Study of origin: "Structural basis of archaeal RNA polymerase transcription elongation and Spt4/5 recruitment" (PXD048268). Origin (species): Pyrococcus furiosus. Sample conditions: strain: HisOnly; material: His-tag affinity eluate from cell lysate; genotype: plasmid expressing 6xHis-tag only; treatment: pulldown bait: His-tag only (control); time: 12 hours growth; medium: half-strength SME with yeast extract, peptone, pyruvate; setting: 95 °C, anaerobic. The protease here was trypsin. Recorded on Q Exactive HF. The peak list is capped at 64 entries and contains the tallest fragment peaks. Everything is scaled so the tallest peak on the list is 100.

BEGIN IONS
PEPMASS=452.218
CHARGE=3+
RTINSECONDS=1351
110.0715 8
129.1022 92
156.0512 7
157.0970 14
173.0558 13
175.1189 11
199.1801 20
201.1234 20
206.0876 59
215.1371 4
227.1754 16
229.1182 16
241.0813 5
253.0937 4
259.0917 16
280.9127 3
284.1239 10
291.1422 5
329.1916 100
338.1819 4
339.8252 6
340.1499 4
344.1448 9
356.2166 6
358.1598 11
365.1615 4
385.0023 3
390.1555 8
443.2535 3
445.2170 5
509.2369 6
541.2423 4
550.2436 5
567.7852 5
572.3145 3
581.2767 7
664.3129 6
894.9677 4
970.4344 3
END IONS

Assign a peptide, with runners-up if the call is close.
GVVEEIM[Oxidation]HDPGR 99%

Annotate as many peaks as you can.
- y1+, 175.12
- y3+, 329.19
- y5+, 581.28
- y5++, 291.14
- y8+, 970.43
- y9++, 550.24
- b2+, 157.10
- y6-CH4SO+, 664.31
- y9-H2O++, 541.24
- a2+, 129.10
- VE-CO internal, 201.12
- VE internal, 229.12
- EE-H2O internal, 241.08
- HD internal, 253.09
- EE internal, 259.09
- VEE-H2O internal, 340.15
- VEE internal, 358.16
- imm(H), 110.07

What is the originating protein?
Large ribosomal subunit protein uL2 (rpl2, Q8U001), residues 43 to 54.

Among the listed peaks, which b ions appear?
b2.

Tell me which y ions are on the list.
y1, y3, y5, y8 and y9.

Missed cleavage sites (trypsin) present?
Zero missed sites.